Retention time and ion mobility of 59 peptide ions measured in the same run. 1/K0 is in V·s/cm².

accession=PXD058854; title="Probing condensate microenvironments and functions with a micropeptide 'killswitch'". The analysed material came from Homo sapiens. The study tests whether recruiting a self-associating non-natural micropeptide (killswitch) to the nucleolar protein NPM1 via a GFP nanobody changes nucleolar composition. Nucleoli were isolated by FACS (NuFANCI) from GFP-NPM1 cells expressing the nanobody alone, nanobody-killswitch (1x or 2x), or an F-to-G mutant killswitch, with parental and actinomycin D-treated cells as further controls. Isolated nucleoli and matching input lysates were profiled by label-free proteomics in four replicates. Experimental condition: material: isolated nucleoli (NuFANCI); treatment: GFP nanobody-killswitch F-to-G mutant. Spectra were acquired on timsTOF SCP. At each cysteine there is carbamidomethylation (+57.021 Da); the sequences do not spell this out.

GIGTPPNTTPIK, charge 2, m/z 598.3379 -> 1/K0 0.894, RT 24.4 min
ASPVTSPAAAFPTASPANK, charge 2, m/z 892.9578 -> 1/K0 1.112, RT 32.2 min
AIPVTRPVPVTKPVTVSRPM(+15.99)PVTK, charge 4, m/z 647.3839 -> 1/K0 0.948, RT 27.7 min
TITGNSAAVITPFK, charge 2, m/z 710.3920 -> 1/K0 0.986, RT 37.2 min
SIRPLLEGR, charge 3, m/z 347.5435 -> 1/K0 0.714, RT 23.7 min
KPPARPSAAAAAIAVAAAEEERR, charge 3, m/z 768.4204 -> 1/K0 1.090, RT 32.2 min
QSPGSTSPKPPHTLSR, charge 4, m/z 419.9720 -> 1/K0 0.762, RT 14.3 min
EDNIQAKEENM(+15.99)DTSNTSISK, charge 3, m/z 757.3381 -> 1/K0 0.903, RT 14.9 min
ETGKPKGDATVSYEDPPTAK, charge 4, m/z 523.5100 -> 1/K0 0.850, RT 16.2 min
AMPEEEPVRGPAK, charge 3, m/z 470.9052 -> 1/K0 0.759, RT 17.0 min
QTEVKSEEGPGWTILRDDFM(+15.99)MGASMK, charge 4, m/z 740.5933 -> 1/K0 0.987, RT 47.0 min
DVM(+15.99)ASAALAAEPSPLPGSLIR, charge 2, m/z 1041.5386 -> 1/K0 1.175, RT 46.8 min
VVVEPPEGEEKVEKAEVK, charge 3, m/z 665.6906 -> 1/K0 0.907, RT 22.3 min
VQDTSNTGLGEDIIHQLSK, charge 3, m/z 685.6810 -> 1/K0 0.928, RT 41.9 min
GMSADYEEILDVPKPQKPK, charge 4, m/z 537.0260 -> 1/K0 0.831, RT 36.7 min
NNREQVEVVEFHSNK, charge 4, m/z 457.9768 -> 1/K0 0.772, RT 20.5 min
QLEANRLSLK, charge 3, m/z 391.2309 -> 1/K0 0.696, RT 22.9 min
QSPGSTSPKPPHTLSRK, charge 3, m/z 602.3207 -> 1/K0 0.822, RT 12.3 min
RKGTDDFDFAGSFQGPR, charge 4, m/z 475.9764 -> 1/K0 0.801, RT 32.7 min
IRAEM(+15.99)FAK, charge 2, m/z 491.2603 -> 1/K0 0.845, RT 15.7 min
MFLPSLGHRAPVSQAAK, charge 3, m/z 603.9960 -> 1/K0 0.896, RT 31.3 min
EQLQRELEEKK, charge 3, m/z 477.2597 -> 1/K0 0.712, RT 15.2 min
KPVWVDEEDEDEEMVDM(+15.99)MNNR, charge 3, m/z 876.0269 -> 1/K0 0.950, RT 41.7 min
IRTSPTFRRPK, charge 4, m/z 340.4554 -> 1/K0 0.663, RT 12.9 min
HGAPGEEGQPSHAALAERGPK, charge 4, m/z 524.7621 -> 1/K0 0.844, RT 13.3 min
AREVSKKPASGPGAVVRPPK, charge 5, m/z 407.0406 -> 1/K0 0.747, RT 13.2 min
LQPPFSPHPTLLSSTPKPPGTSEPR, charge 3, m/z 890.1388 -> 1/K0 1.082, RT 37.9 min
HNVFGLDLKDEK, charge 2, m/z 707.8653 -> 1/K0 1.024, RT 30.7 min
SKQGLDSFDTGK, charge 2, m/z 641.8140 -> 1/K0 0.945, RT 18.1 min
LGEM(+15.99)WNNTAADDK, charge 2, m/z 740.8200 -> 1/K0 0.988, RT 21.0 min
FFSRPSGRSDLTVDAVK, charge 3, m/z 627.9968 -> 1/K0 0.855, RT 27.5 min
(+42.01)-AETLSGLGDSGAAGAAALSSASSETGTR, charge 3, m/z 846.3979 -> 1/K0 1.133, RT 44.1 min
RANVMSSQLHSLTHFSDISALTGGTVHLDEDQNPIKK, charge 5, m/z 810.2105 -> 1/K0 1.049, RT 43.5 min
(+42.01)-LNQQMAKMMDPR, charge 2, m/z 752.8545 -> 1/K0 1.030, RT 24.2 min
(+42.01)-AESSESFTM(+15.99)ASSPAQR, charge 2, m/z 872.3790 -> 1/K0 1.116, RT 24.4 min
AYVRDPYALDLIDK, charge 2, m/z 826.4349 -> 1/K0 1.097, RT 39.4 min
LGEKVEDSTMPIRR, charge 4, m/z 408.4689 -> 1/K0 0.763, RT 21.0 min
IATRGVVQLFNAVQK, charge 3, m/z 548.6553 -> 1/K0 0.810, RT 40.3 min
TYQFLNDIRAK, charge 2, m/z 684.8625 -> 1/K0 0.997, RT 33.4 min
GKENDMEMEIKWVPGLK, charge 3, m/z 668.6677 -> 1/K0 0.917, RT 41.2 min
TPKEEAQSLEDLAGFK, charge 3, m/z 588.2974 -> 1/K0 0.886, RT 38.5 min
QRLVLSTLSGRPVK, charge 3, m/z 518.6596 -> 1/K0 0.841, RT 26.8 min
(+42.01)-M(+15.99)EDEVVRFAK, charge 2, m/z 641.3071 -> 1/K0 0.954, RT 29.8 min
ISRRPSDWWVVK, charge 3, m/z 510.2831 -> 1/K0 0.791, RT 31.5 min
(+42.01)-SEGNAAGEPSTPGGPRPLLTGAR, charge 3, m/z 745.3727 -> 1/K0 0.933, RT 30.2 min
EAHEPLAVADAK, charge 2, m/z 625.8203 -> 1/K0 0.948, RT 18.6 min
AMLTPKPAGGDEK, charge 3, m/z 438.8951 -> 1/K0 0.795, RT 16.0 min
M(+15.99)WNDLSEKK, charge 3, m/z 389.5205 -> 1/K0 0.699, RT 16.4 min
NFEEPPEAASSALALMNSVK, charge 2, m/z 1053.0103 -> 1/K0 1.230, RT 52.0 min
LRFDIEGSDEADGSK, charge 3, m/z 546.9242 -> 1/K0 0.829, RT 28.7 min
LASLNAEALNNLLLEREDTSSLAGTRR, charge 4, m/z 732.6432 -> 1/K0 0.976, RT 46.6 min
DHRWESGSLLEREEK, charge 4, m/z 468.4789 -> 1/K0 0.777, RT 22.7 min
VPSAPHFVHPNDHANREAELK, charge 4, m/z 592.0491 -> 1/K0 0.880, RT 20.2 min
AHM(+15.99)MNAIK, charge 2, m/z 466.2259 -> 1/K0 0.805, RT 11.4 min
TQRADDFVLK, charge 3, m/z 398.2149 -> 1/K0 0.695, RT 23.1 min
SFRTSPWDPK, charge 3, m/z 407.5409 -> 1/K0 0.717, RT 24.3 min
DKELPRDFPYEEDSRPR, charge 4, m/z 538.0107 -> 1/K0 0.861, RT 24.8 min
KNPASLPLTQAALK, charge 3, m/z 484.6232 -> 1/K0 0.813, RT 31.3 min
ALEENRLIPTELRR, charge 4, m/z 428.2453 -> 1/K0 0.741, RT 30.8 min